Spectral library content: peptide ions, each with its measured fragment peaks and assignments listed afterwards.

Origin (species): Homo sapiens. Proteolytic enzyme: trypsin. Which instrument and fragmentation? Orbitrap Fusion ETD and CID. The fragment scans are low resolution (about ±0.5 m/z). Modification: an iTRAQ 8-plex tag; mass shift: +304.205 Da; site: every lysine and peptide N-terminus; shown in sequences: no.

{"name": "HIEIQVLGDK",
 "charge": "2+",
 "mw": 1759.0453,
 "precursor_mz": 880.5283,
 "peak_mz": [414.3, 442.3, 451.3, 452.4, 527.4, 555.4, 605.4, 623.4, 662.4, 676.5, 684.4, 715.4, 736.5, 737.4, 762.9, 765.4, 771.4, 772.0, 776.5, 777.4, 797.5, 798.5, 835.5, 836.5, 861.5, 862.0, 862.5, 862.9, 863.4, 864.0, 868.8, 870.5, 871.0, 871.5, 872.0, 872.4, 916.2, 925.6, 926.5, 946.5, 948.7, 949.1, 949.5, 963.6, 972.9, 1024.6, 1025.6, 1076.6, 1077.7, 1137.7, 1138.7, 1205.7, 1206.7, 1309.8, 1310.8, 1318.8, 1319.8, 1326.8, 1327.7, 1455.9, 1456.9, 1540.8, 1541.9, 1542.8],
 "int": [10, 38, 66, 9, 8, 26, 8, 30, 11, 9, 35, 8, 26, 9, 9, 16, 21, 10, 19, 10, 26, 8, 16, 10, 23, 9, 68, 18, 35, 8, 8, 9, 30, 36, 34, 9, 8, 17, 9, 10, 8, 19, 11, 15, 12, 30, 13, 19, 10, 42, 19, 38, 17, 75, 50, 41, 19, 14, 9, 100, 60, 10, 31, 21],
 "label": ["a1", "b1", "y1", "y1 13C", "a2", "b2", "y3-H2O", "y3", "", "", "b3", "", "y4", "y4 13C", "", "", "", "", "", "", "b4", "b4 13C", "y5", "y5 13C", "", "", "", "", "", "", "", "", "", "precursor-H2O++", "", "", "", "b5", "b5 13C", "y6-NH3", "", "", "", "y6", "", "b6", "b6 13C", "y7", "y7 13C", "b7", "b7 13C", "y8", "y8 13C", "b9", "b9 13C", "y9", "y9 13C", "", "", "", "", "", "", ""]}
Chance of being right: 99%

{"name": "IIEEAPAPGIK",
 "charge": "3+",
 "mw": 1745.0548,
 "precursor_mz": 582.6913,
 "peak_mz": [246.2, 249.2, 287.2, 288.1, 303.1, 305.2, 319.2, 320.3, 323.3, 359.2, 359.7, 360.2, 360.9, 361.3, 395.3, 411.2, 421.2, 430.8, 431.2, 431.8, 443.8, 444.3, 444.8, 450.3, 451.3, 452.4, 479.3, 479.8, 480.3, 481.3, 482.3, 483.3, 514.8, 515.3, 515.8, 516.2, 527.3, 531.3, 564.3, 565.3, 565.6, 566.3, 573.3, 573.8, 574.3, 574.9, 576.6, 577.1, 634.4, 634.9, 648.4, 648.9, 649.4, 718.5, 719.5, 789.5, 860.5, 861.5, 862.5, 886.6, 887.6, 1028.6, 1029.6, 1030.5],
 "int": [16, 4, 4, 6, 17, 3, 5, 100, 2, 6, 54, 19, 7, 4, 5, 4, 14, 15, 8, 3, 38, 16, 4, 3, 17, 4, 18, 9, 3, 3, 6, 13, 28, 12, 6, 3, 3, 3, 21, 18, 3, 5, 7, 8, 8, 6, 4, 5, 2, 3, 12, 9, 2, 30, 12, 7, 21, 10, 3, 11, 6, 22, 13, 3],
 "label": ["", "", "", "", "", "", "", "", "", "", "y4++", "", "", "", "", "", "", "b5++", "", "", "y6++", "", "", "", "y1", "y1 13C", "y7++ or b6++", "", "", "", "", "", "b7++", "", "", "", "", "b2", "y2", "", "", "", "", "", "", "", "", "", "", "", "b10++", "", "", "y4", "y4 13C", "", "b5", "b5 13C", "", "y6", "y6 13C", "b7", "b7 13C", ""]}
Chance of being right: 99%